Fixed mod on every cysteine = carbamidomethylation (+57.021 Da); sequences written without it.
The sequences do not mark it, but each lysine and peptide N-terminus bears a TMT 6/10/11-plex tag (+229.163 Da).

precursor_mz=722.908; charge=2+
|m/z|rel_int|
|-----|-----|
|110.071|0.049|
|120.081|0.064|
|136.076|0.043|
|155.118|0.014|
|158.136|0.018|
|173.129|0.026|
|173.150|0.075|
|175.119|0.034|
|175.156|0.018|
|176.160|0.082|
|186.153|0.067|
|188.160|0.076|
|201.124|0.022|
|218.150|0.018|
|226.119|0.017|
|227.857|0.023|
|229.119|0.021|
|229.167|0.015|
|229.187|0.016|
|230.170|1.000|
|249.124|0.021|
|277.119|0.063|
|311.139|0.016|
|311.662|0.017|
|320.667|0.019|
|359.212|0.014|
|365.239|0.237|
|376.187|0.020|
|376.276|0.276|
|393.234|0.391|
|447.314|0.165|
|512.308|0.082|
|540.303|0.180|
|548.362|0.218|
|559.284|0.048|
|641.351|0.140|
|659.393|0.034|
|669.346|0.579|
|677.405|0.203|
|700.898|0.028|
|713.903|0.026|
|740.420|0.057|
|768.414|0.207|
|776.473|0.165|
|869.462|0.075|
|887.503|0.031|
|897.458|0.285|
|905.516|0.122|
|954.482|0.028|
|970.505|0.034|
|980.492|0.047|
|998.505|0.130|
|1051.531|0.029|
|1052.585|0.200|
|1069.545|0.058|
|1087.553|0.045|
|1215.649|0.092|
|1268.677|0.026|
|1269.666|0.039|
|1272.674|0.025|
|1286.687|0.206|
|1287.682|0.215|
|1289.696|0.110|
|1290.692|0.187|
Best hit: YFEVETAK, 0.99
PTMs: only the fixed ones | Chemical formula: C62[13C]8H107N11[15N]2O19 | Theoretical neutral mass: 1443.8015 Da | Protein's organism: Drosophila melanogaster | Neutral mass: 1443.801 Da
Interpreted peaks: 120.081 imm. F, 136.076 imm. Y, 201.124 int. EV-CO, 229.119 int. EV, 230.170 cleaved tag, 249.124 int. FE-CO, 277.119 int. FE, 365.239 a1, 376.187 int. FEV, 376.276 y1, 393.234 b1, 447.314 y2, 512.308 a2, 540.303 b2, 548.362 y3, 641.351 a3, 659.393 y4-H2O, 669.346 b3, 677.405 y4, 713.903 precursor-H2O^2+, 740.420 a4, 768.414 b4, 776.473 y5, 869.462 a5, 887.503 y6-H2O, 897.458 b5, 905.516 y6, 970.505 a6, 980.492 b6-H2O, 998.505 b6, 1051.531 b7-H2O, 1052.585 y7, 1069.545 b7

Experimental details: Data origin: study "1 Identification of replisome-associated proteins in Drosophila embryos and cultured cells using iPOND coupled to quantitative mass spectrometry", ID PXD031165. The sample material stems from Drosophila melanogaster. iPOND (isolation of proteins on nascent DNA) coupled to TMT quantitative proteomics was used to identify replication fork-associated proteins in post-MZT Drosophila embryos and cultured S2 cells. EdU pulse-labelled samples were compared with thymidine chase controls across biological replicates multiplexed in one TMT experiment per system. Experimental condition: extract: iPOND streptavidin pull-down of EdU-labelled nascent chromatin; multiplexed conditions: EdU pulse and thymidine chase replicates. The digest was prepared with trypsin. Fragmented by HCD.